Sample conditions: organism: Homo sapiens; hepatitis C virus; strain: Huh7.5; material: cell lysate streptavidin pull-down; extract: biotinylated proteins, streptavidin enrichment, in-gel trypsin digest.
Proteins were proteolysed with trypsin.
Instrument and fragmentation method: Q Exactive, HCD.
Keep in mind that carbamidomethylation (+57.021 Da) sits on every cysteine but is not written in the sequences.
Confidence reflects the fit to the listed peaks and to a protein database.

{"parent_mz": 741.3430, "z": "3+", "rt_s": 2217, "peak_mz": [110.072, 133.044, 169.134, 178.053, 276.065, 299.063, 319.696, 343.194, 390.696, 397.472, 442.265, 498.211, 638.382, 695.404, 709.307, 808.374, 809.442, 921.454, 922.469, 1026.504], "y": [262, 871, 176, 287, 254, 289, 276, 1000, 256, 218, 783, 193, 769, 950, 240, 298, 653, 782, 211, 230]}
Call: NM[+15.9949]VHPNVICDGCNGPVVGTR[+10.0083]
Chance of being right: 0.98
Competing matches: none
Modified residues: oxidation on M2 and a heavy SILAC label on R20
Formula: C83[13C]6H146N26[15N]4O30S3
Theoretical neutral mass: 2221.0066 Da
Cleavages seen: 10 of 19
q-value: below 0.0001
Stretches of unproven order: N1-H4, P5-N6, C9-D10, G11-C12, P15-V16, G18-R20
Peak annotations: 343.19 -> y3; 442.27 -> y4; 638.38 -> y6; 319.70 -> y6²⁺; 695.40 -> y7; 809.44 -> y8; 1026.50 -> y10; 498.21 -> b4; 709.31 -> b6; 808.37 -> b7; 921.45 -> b8; 276.07 -> CD internal; 110.07 -> imm(H); 133.04 -> imm(C(cam))